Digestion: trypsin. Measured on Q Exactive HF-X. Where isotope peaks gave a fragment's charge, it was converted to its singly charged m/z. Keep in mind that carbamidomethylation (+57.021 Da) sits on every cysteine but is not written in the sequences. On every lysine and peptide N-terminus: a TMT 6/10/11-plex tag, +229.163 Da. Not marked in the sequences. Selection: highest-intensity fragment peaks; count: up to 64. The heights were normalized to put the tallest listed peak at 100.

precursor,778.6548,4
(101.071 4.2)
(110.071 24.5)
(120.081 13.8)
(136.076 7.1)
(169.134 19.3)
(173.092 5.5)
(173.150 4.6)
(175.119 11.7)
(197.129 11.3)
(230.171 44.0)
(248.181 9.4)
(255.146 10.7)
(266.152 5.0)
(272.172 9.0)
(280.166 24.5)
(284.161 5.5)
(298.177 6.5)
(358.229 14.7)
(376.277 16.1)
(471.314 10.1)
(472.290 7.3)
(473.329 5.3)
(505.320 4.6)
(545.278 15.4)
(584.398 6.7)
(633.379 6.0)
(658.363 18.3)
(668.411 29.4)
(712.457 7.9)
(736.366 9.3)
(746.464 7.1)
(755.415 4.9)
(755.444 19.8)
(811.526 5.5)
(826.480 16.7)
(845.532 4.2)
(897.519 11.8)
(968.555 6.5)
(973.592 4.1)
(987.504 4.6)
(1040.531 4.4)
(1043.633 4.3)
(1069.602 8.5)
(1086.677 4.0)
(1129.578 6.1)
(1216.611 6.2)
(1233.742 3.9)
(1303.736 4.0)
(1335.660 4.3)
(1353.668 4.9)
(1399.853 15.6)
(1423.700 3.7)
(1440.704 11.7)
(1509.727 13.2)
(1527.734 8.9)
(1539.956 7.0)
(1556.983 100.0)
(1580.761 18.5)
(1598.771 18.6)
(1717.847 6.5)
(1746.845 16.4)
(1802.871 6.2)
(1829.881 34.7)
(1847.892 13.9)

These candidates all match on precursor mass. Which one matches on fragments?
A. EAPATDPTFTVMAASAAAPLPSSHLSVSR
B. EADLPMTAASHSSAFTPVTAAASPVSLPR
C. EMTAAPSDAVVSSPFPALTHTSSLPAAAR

B: EADLPMTAASHSSAFTPVTAAASPVSLPR.

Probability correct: 0.99
Ion assignments: immonium H (110.07) | immonium F (120.08) | y1 (175.12) | cleaved tag (230.17) | y2-NH3 (255.15) | int(SPV-H2O) (266.15) | y2 (272.17) | int(TPV-H2O) (280.17) | int(SPV) (284.16) | int(TPV) (298.18) | y4 (472.29) | b3 (545.28) | b4 (658.36) | y6 (668.41) | b5 (755.42) | y7 (755.44) | y8 (826.48) | y9 (897.52) | y10 (968.56) | b7 (987.50) | b8-H2O (1040.53) | y11 (1069.60) | b9 (1129.58) | b10 (1216.61) | b11-H2O (1335.66) | b11 (1353.67) | b12 (1440.70) | b13-H2O (1509.73) | b13 (1527.73) | b14-H2O (1580.76) | b14 (1598.77)